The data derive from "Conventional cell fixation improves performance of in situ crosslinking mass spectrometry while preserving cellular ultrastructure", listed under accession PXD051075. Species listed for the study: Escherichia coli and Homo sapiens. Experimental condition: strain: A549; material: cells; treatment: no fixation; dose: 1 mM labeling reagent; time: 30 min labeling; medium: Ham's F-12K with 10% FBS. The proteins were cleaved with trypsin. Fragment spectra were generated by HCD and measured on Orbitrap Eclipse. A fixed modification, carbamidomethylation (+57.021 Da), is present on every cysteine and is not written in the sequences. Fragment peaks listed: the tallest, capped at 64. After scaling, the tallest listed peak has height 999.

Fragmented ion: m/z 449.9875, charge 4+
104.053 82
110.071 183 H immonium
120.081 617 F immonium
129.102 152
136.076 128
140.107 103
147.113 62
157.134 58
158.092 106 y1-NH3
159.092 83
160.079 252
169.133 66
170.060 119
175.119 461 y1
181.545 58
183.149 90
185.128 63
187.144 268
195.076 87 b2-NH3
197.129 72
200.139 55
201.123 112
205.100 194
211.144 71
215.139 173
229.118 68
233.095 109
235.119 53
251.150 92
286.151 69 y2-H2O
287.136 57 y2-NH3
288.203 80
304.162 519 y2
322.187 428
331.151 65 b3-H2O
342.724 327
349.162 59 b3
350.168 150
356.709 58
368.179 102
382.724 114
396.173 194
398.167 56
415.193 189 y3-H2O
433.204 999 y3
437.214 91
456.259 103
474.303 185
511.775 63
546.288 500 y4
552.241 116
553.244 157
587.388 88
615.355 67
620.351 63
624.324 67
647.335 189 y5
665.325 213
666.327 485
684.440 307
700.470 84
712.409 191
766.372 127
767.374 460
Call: NPHLNKDLAFTLEER
Reliability: very likely, 90%
Modified residues: none | Formula: C79H125N23O25 | Monoisotopic mass: 1795.9217 Da | Mass error: -0.4 ppm | Explained intensity: 37% | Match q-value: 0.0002 | Protein's organism: Homo sapiens | Neutral mass: 1795.921 Da | Order taken from the database: N1-H3, L4-F10